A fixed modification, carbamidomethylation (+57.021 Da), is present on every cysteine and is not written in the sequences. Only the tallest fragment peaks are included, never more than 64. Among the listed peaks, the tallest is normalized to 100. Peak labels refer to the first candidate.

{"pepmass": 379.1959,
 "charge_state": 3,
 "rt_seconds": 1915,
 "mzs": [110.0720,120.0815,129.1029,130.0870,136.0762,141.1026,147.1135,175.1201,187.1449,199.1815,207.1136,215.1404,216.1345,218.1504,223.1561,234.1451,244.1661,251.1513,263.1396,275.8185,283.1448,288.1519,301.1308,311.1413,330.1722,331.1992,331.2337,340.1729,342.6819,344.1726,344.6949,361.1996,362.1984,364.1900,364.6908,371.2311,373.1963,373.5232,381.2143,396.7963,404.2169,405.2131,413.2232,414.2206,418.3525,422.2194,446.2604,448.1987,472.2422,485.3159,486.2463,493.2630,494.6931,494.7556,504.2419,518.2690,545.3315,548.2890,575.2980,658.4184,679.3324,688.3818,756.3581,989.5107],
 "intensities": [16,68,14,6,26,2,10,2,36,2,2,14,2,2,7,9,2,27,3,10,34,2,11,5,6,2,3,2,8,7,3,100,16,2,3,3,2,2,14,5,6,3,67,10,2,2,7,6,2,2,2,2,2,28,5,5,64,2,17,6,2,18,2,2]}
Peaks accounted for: 147.1135 = y1, 234.1451 = y2, 381.2143 = y3, 518.2690 = y4, 575.2980 = y5, 288.1519 = y5++, 688.3818 = y6, 344.6949 = y6++, 413.2232 = y7++, 275.8185 = y7+++, 494.7556 = y8++, 330.1722 = y8+++, 311.1413 = b2, 448.1987 = b3, 129.1029 = y1-H2O, 130.0870 = y1-NH3, 216.1345 = y2-H2O, 364.1900 = y3-NH3, 404.2169 = y7-H2O++, 486.2463 = y8-NH3++, 283.1448 = a2, 373.1963 = precursor-H2O+++, 373.5232 = precursor-NH3+++, 223.1561 = internal HL-CO, 251.1513 = internal HL, 301.1308 = internal YH, 110.0720 = imm(H), 120.0815 = imm(F), 136.0762 = imm(Y)
Peptide matches:
1. FYHLGHFSK | 0.99
PTMs: none
Calculated mass: 1134.5611 Da
Precursor mass error: +4.2 ppm
Bond coverage: 8 of 8
Neutral mass: 1134.566 Da
Residues the ladder does not order: none

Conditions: The analysed material came from Homo sapiens. Which fragmentation method? HCD.